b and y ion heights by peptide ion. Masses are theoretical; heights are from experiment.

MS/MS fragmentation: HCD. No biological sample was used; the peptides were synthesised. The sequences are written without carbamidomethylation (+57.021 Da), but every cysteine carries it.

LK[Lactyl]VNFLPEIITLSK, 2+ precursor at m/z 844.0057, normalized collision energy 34
314.207|100 b2
900.540|79 y8
448.277|26 y4
1373.804|24 y12
413.276|22 b3
1274.735|20 y11
1013.624|19 y9
561.361|17 y5
234.145|13 y2
674.387|11 b5
1160.693|11 y10
347.229|11 y3
674.445|8 y6
147.113|7 y1
527.319|4 b4
787.464|2 y13^2
787.471|2 b6
803.487|2 y7

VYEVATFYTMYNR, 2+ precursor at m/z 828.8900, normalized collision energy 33
1166.530|100 y9
1095.493|79 y8
263.139|64 b2
392.182|57 b3
847.377|53 y6
994.445|49 y7
1265.598|44 y10
175.119|41 y1
1394.641|39 y11
684.313|28 y5
583.266|11 y4
452.225|9 y3
289.162|6 y2
491.250|6 b4
1557.704|2 y12
562.287|1 b5
779.356|1 y12^2

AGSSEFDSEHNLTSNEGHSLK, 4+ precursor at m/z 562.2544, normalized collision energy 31
129.066|100 b2
541.309|66 y5
776.871|60 y14^2
147.113|60 y1
972.440|56 y17^2
834.385|50 y15^2
907.919|42 y16^2
670.352|27 y6
216.098|24 b3
543.283|22 y10^2
556.592|22 y15^3
871.427|21 y8
347.229|21 y3
446.225|17 y12^3
1015.956|15 y18^2
784.395|15 y7
436.217|13 y8^2
518.250|11 y14^3
605.615|11 y16^3
260.197|7 y2
648.629|6 y17^3
242.648|6 y4^2
637.768|5 b12^2
392.701|4 y7^2
1085.559|3 y10
1336.660|3 y12
1274.528|2 b12
486.741|2 y9^2
484.288|2 y4
1199.601|2 y11
706.651|2 y19^3
733.355|1 y13^2
432.173|1 b5

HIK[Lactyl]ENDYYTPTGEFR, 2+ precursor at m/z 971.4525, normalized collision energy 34
1691.755|100 y13
251.150|83 b2
1133.526|63 y9
706.352|54 y6
1491.639|42 y12
175.119|41 y1
1362.596|30 y11
322.187|27 y2
970.463|26 y8
1804.839|21 y14
807.400|20 y7
451.266|18 b3
809.379|17 b6
1248.553|15 y10
972.442|12 b7
580.309|11 b4
1135.505|7 b8
508.251|6 y4

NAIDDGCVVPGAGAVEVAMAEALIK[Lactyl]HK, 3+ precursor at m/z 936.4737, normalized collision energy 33
932.503|100 y18^2
1183.650|37 y10
186.087|34 b2
299.171|34 b3
484.288|29 y3
1411.761|28 y12
981.573|26 y8
1864.000|25 y18
1112.613|22 y9
982.038|22 y19^2
1282.719|19 y11
284.172|19 y2
781.493|13 y6
910.536|13 y7
1510.830|13 y13
597.372|12 y4
1638.888|8 y15
710.456|7 y5
1581.867|6 y14
414.198|6 b4
529.225|5 b5
147.113|5 y1
586.247|4 b6
883.977|3 y17^2
1766.947|3 y17
855.466|2 y16^2
1297.584|2 b14
592.329|2 y10^2
556.810|2 y9^2
1041.467|1 b10
819.948|1 y15^2
755.919|1 y13^2
1226.547|1 b13

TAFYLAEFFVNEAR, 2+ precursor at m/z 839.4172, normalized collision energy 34
1082.526|100 y9
1195.611|60 y10
1011.489|54 y8
882.447|46 y7
320.160|40 b3
1358.674|30 y11
173.092|27 b2
735.378|24 y6
588.310|17 y5
175.119|17 y1
246.156|17 y2
489.242|12 y4
1505.742|7 y12
483.224|6 b4
375.199|3 y3
596.308|3 b5
1303.636|1 b11

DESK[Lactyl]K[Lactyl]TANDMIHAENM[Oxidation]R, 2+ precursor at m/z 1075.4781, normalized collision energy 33
175.119|100 y1
773.336|94 y6
245.077|82 b2
953.443|50 y15^2
636.277|44 y5
1017.460|38 y8
436.197|37 y3
1132.487|36 y9
1018.469|32 b8
1317.567|31 y11
1418.615|29 y12

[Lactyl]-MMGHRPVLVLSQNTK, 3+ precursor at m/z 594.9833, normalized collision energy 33
690.378|100 y6
577.294|94 y5
147.113|64 y1
724.920|64 y13^2
789.446|48 y7
902.531|31 y8
248.160|30 y2
362.203|30 y3
627.880|28 y11^2
696.410|22 y12^2
1098.652|18 y10
490.262|12 y4
1001.599|8 y9
345.693|4 y6^2

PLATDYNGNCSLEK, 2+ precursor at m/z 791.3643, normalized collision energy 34
211.144|100 b2
1371.584|51 y12
282.181|50 b3
807.367|32 y7
1084.473|32 y9
1300.547|30 y11
921.409|29 y8
147.113|28 y1
1199.500|20 y10
636.302|16 y5
498.256|15 b5
1484.669|11 y13
476.271|11 y4
383.229|11 b4
276.155|10 y2
389.239|10 y3
750.345|8 y6

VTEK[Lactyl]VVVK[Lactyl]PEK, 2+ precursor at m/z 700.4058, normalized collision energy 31
373.208|100 y3
771.461|77 y6
870.529|67 y7
573.324|48 y4
672.393|39 y5
530.282|30 b4
330.166|26 b3
1070.646|25 y8
147.113|25 y1
201.123|24 b2
1199.688|14 y9
629.350|13 b5
276.155|9 y2
535.826|8 y8^2
827.487|6 b7
1300.736|5 y10
1027.603|5 b8
728.419|3 b6
600.348|2 y9^2